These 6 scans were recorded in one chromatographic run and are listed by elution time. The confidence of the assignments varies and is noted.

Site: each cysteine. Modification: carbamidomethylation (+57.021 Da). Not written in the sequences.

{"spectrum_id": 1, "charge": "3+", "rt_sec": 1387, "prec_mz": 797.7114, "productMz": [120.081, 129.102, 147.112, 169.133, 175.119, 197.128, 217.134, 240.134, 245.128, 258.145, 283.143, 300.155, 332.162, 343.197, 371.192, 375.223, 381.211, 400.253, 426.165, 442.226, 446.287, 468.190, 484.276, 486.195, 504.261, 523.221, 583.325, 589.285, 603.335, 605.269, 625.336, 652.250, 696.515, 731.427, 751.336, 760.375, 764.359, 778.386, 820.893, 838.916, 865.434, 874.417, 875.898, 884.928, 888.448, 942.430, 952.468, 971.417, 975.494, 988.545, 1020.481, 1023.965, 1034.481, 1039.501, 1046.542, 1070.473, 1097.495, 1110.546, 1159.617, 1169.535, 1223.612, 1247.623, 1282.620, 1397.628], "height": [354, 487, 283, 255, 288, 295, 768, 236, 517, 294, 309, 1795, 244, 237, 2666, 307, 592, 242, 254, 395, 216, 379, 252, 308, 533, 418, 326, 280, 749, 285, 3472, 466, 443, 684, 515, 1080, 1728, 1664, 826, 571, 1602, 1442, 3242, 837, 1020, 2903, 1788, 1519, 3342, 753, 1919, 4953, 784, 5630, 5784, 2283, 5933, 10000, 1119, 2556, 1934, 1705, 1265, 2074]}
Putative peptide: VPFYDQSCFEEEKKVEVEK selected as M+1, probability 99%
Intensity explained: 24%
Protein: Uncharacterized protein (PPAR00522_LOCUS15655, A0A7S0V736)
Peaks accounted for: 147.112: y1+, 375.223: y3+, 504.261: y4+, 603.335: y5+, 731.427: y6+, 820.893: y13++, 884.928: y14++, 942.430: y15++, 1023.965: y16++, 1097.495: y17++, 764.359: y18+++, 197.128: b2+, 129.102: y1-H2O+, 258.145: y2-H2O+, 169.133: a2+, 426.165: int FYD, 523.221: int PFYD, 120.081: imm(F)

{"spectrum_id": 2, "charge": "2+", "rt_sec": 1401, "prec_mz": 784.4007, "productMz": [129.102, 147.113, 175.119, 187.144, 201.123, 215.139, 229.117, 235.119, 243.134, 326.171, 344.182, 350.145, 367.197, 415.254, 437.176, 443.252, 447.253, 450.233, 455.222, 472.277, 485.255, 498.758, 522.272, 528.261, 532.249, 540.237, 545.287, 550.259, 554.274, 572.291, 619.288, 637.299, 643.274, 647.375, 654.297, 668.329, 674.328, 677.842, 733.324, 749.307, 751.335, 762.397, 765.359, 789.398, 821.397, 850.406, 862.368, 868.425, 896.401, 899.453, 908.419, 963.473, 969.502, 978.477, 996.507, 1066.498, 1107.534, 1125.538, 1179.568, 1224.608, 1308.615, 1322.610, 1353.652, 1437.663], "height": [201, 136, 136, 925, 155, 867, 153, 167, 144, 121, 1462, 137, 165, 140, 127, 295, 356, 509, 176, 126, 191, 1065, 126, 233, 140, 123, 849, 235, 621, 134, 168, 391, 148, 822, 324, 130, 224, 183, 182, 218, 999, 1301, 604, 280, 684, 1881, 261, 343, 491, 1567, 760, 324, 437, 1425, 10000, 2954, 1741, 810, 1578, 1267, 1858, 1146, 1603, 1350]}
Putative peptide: TLEVEPHDSISNVK, probability 99%
Intensity explained: 58%
Protein: Ubiquitin-like domain-containing protein (PPAR00522_LOCUS5464, A0A7S0UQE0)
Peaks accounted for: 147.113: y1+, 447.253: y4+, 647.375: y6+, 762.397: y7+, 899.453: y8+, 450.233: y8++, 996.507: y9+, 498.758: y9++, 1125.538: y10+, 1224.608: y11+, 1353.652: y12+, 215.139: b2+, 344.182: b3+, 443.252: b4+, 572.291: b5+, 1322.610: b12+, 129.102: y1-H2O+, 1107.534: y10-H2O+, 668.329: y12-H2O++, 326.171: b3-H2O+, 554.274: b5-H2O+, 187.144: a2+, 415.254: a4+, 201.123: int SI, 229.117: int EV, 235.119: int PH, 243.134: int LE, 350.145: int PHD, 437.176: int PHDS, 550.259: int PHDSI

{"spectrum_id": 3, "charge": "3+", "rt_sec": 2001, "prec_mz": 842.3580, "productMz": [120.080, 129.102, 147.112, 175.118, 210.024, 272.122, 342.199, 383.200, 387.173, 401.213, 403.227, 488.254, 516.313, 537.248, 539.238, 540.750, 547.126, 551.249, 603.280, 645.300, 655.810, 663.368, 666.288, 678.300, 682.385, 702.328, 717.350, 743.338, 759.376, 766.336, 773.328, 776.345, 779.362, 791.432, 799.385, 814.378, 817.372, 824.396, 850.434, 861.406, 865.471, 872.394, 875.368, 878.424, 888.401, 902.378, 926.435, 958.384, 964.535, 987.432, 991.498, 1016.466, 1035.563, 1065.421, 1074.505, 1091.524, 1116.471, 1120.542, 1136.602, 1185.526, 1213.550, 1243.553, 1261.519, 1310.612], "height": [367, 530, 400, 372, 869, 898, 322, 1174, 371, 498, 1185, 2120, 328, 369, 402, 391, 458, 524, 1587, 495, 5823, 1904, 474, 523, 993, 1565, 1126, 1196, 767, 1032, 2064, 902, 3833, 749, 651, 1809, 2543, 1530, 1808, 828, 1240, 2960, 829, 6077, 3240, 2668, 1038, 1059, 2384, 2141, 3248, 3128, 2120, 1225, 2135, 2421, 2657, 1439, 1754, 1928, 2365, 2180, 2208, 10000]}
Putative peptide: HFASAMGAVDEFDEEADVDGGAQR selected as M+1, probability 90%
Intensity explained: 22%
Protein: Protein kinase domain-containing protein (PPAR00522_LOCUS12463, A0A7S0V3Z1)
Peaks accounted for: 175.118: y1+, 488.254: y5+, 603.280: y6+, 817.372: y8+, 888.401: y9+, 1261.519: y12+, 773.328: b8+, 387.173: b8++, 872.394: b9+, 987.432: b10+, 1116.471: b11+, 272.122: int VDG, 120.080: imm(F)

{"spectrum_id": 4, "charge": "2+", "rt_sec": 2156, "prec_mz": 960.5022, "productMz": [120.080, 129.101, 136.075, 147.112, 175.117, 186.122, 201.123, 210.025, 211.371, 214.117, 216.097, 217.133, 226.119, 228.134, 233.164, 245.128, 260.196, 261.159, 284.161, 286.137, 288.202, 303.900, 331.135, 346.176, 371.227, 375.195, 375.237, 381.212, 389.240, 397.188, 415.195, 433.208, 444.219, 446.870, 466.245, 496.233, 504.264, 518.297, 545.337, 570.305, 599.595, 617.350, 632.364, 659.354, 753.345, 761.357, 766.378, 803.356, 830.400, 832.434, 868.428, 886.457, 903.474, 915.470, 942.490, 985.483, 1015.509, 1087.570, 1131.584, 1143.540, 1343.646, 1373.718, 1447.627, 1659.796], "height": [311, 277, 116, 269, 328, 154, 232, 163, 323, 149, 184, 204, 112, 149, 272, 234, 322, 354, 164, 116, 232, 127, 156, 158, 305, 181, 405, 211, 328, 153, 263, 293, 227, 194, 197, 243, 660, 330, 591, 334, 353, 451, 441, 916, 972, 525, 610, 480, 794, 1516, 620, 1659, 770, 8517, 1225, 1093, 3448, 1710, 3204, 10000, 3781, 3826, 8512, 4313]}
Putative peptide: FPTSINKDLASQIDEIK selected as M+1, probability 99%
Intensity explained: 30%
Peaks accounted for: 147.112: y1+, 260.196: y2+, 389.240: y3+, 504.264: y4+, 617.350: y5+, 832.434: y7+, 1131.584: y10+, 1373.718: y12+, 245.128: b2+, 346.176: b3+, 433.208: b4+, 1087.570: b10+, 1659.796: b15+, 830.400: b15++, 129.101: y1-H2O+, 371.227: y3-H2O+, 886.457: y8-NH3+, 415.195: b4-H2O+, 217.133: a2+, 286.137: int PTS, 120.080: imm(F)

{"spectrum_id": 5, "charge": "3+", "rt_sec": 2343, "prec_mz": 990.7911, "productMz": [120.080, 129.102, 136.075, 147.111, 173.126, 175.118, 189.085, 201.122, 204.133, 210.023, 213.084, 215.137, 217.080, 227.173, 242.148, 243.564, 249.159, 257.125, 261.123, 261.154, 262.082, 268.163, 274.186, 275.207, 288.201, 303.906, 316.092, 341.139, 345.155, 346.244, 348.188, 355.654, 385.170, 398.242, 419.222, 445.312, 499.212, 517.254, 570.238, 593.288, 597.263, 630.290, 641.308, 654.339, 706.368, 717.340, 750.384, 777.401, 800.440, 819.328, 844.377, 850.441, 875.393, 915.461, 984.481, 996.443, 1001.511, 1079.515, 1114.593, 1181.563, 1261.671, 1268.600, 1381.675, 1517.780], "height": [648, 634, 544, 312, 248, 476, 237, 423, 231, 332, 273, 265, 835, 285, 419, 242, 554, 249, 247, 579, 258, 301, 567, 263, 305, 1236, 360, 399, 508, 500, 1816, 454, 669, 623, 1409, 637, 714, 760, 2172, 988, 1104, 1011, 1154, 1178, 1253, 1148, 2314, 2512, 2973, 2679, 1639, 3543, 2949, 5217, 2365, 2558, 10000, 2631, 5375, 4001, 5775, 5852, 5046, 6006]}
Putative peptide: SEFEGM(+15.99)LEQ(+0.98)APSEANAFLSNPEEVAKK selected as M+1, probability 60%; or SEFEGM(+15.99)LEQAPSEANAFLSNPEEVAKK selected as M+2, probability 25%
Protein: Ubiquitin-activating enzyme E1 C-terminal domain-containing protein (PPAR00522_LOCUS579, A0A7S0Y9F7)
Peaks accounted for for the first candidate: 147.111: y1+, 275.207: y2+, 346.244: y3+, 445.312: y4+, 800.440: y7+, 1001.511: y9+, 1114.593: y10+, 1261.671: y11+, 1517.780: y14+, 217.080: b2+, 129.102: y1-H2O+, 984.481: y9-NH3+, 750.384: y14-H2O++, 189.085: a2+, 348.188: int FLS, 385.170: int Q(+0.98)APS, 419.222: int AFLS, 499.212: int PSEAN, 654.339: int PEEVAK, 120.080: imm(F)

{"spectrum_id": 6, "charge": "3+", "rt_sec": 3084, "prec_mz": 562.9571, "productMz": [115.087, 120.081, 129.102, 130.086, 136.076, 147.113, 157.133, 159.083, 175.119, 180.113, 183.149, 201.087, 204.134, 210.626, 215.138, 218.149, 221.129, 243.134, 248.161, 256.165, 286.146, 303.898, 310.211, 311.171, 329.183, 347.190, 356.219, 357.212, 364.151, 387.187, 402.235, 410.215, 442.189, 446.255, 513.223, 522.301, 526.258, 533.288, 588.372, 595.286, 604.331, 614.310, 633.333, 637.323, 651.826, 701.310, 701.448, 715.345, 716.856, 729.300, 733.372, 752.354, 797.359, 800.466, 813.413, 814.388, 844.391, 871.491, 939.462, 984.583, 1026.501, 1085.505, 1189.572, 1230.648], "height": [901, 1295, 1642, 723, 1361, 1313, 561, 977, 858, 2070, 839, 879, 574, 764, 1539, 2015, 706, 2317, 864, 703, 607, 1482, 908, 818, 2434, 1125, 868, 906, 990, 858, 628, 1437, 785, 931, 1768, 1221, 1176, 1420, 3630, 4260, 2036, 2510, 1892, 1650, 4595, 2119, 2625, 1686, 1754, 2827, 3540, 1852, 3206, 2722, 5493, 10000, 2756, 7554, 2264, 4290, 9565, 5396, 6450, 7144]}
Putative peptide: AAIELYSALESAVEAK with a sodium ion in place of a proton (+21.982 Da); the site is not settled, probability 90%
Protein: Mitochondrial ATP synthase subunit delta (PPAR00522_LOCUS737, E6PBK6)
Peaks accounted for: 147.113: y1+, 218.149: y2+, 347.190: y3+, 446.255: y4+, 604.331: y6+, 939.462: y9+, 1026.501: y10+, 1189.572: y11+, 595.286: y11++, 651.826: y12++, 256.165: b3+, 129.102: y1-H2O+, 130.086: y1-NH3+, 329.183: y3-H2O+, 115.087: a2+, 356.219: int IEL, 387.187: int SAVE, 136.076: imm(Y)

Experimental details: Source species: Polytomella sp. SAG 198.80. Conditions of this sample: strain: SAG 198.80; material: cells; medium: HAP medium with acetate (1 gC/L); time: exponential growth phase. The peptides result from digestion with trypsin. MS used: Q Exactive HF.